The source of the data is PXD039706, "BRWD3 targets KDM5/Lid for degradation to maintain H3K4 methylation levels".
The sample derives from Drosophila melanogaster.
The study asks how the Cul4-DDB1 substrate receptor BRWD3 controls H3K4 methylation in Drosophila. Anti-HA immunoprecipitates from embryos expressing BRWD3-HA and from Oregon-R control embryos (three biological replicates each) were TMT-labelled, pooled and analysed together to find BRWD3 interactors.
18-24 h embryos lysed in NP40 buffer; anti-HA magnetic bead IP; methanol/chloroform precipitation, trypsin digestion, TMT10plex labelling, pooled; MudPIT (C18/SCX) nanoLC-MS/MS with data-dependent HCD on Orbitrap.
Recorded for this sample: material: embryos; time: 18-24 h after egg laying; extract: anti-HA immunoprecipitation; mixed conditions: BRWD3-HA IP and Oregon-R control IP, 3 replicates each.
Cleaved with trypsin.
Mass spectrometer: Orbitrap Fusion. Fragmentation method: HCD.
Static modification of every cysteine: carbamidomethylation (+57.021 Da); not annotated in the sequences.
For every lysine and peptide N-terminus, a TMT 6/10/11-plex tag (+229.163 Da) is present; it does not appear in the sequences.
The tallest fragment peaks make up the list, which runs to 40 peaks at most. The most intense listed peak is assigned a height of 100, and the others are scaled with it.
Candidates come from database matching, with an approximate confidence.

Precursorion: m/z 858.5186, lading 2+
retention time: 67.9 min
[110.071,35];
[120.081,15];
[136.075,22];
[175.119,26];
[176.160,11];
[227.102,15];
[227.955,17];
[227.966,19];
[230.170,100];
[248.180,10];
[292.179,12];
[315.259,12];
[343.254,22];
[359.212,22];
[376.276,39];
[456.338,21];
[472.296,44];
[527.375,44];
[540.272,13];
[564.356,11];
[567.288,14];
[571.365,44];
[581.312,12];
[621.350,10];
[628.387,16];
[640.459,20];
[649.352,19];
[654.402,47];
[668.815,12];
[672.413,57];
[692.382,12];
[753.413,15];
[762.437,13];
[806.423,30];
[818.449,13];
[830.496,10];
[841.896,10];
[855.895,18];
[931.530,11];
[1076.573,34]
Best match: LLALPANTESTK
Confidence: 99%
Calculated mass: 1715.0235 Da | Share of listed intensity explained: 33% | Bond coverage: 6 of 11 | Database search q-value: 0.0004 | Observed mass: 1715.023 Da
Fragment ions: tag ion = 230.170; a1 = 315.259; b1 = 343.254; y1 = 376.276; b2 = 456.338; b3 = 527.375; y3 = 564.356; b4 = 640.459; y8 = 1076.573